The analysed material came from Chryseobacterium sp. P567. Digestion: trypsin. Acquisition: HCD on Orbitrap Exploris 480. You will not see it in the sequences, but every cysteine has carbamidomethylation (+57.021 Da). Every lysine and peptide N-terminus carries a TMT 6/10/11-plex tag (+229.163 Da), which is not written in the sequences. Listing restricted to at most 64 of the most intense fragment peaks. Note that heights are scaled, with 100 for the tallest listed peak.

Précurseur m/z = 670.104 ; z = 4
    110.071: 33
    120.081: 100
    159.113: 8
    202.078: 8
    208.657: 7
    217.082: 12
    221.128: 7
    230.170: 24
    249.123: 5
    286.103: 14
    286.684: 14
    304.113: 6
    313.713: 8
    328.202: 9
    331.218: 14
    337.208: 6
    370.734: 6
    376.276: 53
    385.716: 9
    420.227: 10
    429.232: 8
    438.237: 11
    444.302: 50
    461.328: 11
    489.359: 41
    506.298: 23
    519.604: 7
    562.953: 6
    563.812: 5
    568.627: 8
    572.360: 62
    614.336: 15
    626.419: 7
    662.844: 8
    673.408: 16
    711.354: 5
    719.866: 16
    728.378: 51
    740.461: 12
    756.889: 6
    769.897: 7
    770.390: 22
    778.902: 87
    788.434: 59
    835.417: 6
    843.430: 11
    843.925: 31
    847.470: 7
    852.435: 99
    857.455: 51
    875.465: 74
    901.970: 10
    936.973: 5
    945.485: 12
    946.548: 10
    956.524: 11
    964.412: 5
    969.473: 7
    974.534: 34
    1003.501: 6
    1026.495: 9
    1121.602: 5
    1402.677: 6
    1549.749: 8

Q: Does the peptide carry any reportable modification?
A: No, none.

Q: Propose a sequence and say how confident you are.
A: TIQTDSVFTNNTDRDNHLK (high, 99%)

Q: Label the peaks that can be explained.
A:
y1	376.276
y2	489.359
y3	626.419
y3++	313.713
y4	740.461
y4++	370.734
y6++	506.298
y7++	563.812
y8++	614.336
y10++	728.378
y11++	778.902
y11+++	519.604
y12++	852.435
y12+++	568.627
y13++	901.970
y14++	945.485
b1	331.218
b2	444.302
b3	572.360
b4	673.408
b5	788.434
b6	875.465
b7	974.534
b8	1121.602
b15++	969.473
b16++	1026.495
y9-NH3++	662.844
y10-NH3++	719.866
y11-H2O++	769.897
y11-NH3++	770.390
y12-H2O++	843.430
y12-NH3++	843.925
y14-NH3++	936.973
b6-H2O	857.455
b7-H2O	956.524
a6	847.470
internal TD	217.082
internal FT-CO	221.128
internal FT	249.123
internal TDS-H2O	286.103
internal TDS	304.113
Imm-H	110.071
Imm-F	120.081
whole tag	230.170